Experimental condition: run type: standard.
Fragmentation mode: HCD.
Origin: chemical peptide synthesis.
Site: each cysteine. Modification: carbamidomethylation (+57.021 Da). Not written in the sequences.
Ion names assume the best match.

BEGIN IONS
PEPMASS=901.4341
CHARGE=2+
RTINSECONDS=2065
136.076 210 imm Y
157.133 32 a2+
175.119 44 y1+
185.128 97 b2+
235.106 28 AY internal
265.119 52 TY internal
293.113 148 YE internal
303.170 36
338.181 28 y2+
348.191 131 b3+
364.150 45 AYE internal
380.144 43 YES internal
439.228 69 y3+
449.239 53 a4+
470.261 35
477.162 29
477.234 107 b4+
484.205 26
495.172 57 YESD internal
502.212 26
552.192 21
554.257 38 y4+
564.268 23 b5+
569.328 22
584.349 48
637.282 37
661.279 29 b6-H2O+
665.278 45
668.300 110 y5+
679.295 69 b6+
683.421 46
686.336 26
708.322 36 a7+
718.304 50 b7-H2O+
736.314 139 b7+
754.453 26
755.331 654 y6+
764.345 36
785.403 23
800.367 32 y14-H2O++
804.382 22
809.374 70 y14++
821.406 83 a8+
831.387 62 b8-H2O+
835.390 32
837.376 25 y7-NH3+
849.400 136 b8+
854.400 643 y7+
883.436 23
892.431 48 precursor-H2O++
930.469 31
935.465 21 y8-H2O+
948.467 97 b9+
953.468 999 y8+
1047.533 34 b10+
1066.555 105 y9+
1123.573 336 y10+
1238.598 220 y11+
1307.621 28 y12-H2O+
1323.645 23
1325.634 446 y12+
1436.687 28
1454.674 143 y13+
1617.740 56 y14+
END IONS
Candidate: LAYESDGIVVSNDTYR (0.99)
Modified residues: none; Formula: C78H120N20O29; Theoretical neutral mass: 1800.8530 Da; Mass error: +0.4 ppm; Bonds covered: 14 of 15; Neutral mass: 1800.854 Da